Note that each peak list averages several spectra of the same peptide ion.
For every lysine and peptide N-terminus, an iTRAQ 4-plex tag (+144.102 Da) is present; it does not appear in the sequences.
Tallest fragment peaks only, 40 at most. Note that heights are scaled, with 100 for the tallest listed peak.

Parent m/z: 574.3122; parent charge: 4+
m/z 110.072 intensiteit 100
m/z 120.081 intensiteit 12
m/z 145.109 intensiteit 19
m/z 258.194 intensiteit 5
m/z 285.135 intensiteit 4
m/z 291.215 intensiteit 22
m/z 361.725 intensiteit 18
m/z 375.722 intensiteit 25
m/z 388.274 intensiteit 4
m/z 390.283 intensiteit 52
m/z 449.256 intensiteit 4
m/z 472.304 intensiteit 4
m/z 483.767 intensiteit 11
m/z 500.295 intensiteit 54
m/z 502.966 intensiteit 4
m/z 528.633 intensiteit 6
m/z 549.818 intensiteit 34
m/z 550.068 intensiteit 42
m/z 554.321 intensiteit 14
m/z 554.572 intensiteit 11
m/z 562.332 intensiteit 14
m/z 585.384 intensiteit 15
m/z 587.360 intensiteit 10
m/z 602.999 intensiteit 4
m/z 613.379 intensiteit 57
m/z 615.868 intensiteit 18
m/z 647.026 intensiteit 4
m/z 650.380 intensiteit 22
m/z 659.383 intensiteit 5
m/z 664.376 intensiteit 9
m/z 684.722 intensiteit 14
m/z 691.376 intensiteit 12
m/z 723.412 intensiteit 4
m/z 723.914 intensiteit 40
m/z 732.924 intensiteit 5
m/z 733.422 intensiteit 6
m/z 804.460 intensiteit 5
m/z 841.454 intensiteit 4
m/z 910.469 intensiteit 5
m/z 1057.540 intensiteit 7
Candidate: LAGNLHFS[Phospho]GPKIEGDVK
Confidence: firm
Mods: phosphorylation on S8; Explained intensity: 82%; Stretches of unproven order: A2-N4, P10-K11, G14-D15
Peak identities: 110.072 [imm H], 120.081 [imm F], 145.109 [intact tag], 258.194 [b1], 285.135 [int(HF)], 291.215 [y1], 375.722 [b6^2+], 390.283 [y2], 449.256 [b7^2+], 472.304 [a4], 483.767 [b8-H3PO4^2+], 500.295 [b4], 549.818 [precursor-H3PO4^4+], 550.068 [precursor-H3PO4^4+ M+1], 562.332 [y4], 585.384 [a5], 587.360 [y8^2+], 613.379 [b5], 615.868 [y9^2+], 650.380 [y10-H3PO4^2+], 691.376 [y5], 723.914 [y11-H3PO4^2+], 804.460 [y6]

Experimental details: organism=Mus musculus. Fragmentation was done with HCD.